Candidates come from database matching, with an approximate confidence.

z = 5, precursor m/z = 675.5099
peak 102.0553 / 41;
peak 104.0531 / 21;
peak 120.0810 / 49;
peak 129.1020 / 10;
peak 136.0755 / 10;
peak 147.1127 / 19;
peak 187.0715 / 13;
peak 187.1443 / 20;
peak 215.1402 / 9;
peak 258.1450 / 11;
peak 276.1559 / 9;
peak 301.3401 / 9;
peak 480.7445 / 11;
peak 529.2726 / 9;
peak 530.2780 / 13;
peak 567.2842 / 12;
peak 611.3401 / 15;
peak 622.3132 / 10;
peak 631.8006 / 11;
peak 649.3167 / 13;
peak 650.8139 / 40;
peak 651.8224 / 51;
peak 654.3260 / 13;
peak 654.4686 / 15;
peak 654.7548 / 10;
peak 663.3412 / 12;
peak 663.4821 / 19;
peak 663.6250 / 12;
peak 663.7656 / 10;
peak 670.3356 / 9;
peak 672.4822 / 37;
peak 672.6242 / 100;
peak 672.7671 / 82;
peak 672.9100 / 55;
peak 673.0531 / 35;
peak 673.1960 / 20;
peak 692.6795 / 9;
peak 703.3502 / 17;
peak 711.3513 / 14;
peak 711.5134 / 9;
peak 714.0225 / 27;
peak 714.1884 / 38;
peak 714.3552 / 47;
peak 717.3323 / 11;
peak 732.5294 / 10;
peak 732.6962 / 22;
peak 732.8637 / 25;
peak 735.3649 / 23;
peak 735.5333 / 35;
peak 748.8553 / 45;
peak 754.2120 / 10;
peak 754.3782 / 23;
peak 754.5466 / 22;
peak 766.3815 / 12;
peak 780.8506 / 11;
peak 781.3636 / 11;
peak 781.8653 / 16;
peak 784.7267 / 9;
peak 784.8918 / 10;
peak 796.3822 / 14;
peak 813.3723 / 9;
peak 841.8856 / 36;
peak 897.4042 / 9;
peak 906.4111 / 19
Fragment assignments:
147.11	y1
276.16	y2
567.28	y10++
631.80	y11++
748.86	y13++
813.37	y14++
841.89	y15++
611.34	b5
480.74	b7++
530.28	b8++
651.82	b11++
781.87	b13++
129.10	y1-H2O
258.15	y2-H2O
897.40	y16-H2O++
102.06	imm E
104.05	imm M
120.08	imm F
136.08	imm Y
Plausible peptides:
#1 RAFVHWYVGEGMEEGEFSEAREDMAALEK: very strong
Molecular formula: C148H217N39O48S2
Precursor mass error: -1.4 ppm
Intensity explained: 29%
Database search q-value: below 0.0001
Observed mass: 3372.513 Da

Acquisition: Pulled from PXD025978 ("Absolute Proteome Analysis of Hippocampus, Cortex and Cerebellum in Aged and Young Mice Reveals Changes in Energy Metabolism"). The sample originates from Mus musculus. Recorded for this sample: strain: C57BL/10J; extract: SDS lysate, MED FASP LysC and trypsin digest. The enzyme used for digestion was trypsin. Spectra were acquired by HCD fragmentation; the instrument was Q Exactive HF.